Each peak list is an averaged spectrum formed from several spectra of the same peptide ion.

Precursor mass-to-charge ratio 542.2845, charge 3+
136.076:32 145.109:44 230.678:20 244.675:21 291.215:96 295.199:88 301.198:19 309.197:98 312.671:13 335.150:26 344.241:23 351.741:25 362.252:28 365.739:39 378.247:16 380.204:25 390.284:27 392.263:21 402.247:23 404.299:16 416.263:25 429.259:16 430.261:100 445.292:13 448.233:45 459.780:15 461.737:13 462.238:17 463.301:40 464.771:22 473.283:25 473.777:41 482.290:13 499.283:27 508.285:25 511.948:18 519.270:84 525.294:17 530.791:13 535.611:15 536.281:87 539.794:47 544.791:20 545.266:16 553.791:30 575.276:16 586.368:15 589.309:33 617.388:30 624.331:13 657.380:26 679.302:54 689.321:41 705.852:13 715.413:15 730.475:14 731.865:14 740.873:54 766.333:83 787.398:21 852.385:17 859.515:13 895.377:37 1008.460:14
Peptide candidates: {"[+144.1021]-AK[+144.1021]ELESC[+57.0215]AIC[+57.0215]R": "99%"}
Elemental formula: C61[13C]6H117N19[15N]2O21S2
Matched intensity: 48%
Bonds covered: 8 of 10
Order taken from the database: A1-K2, C10-R11
Peak identities: y2+ = 335.150 | y3+ = 448.233 | y4+ = 519.270 | y5+ = 679.302 | y6+ = 766.333 | y7+ = 895.377 | y8+ = 1008.460 | b2++ = 244.675 | b3+ = 617.388 | b3++ = 309.197 | b4+ = 730.475 | b4++ = 365.739 | b5+ = 859.515 | b5++ = 430.261 | b6++ = 473.777 | b7++ = 553.791 | b8++ = 589.309 | b6-H2O++ = 464.771 | b7-H2O++ = 544.791 | parent-H2O+++ = 536.281 | internal-K[+144.1021]E = 402.247 | cleaved tag = 145.109

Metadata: The sample material stems from Plasmodium falciparum. MS2 fragmentation method: HCD.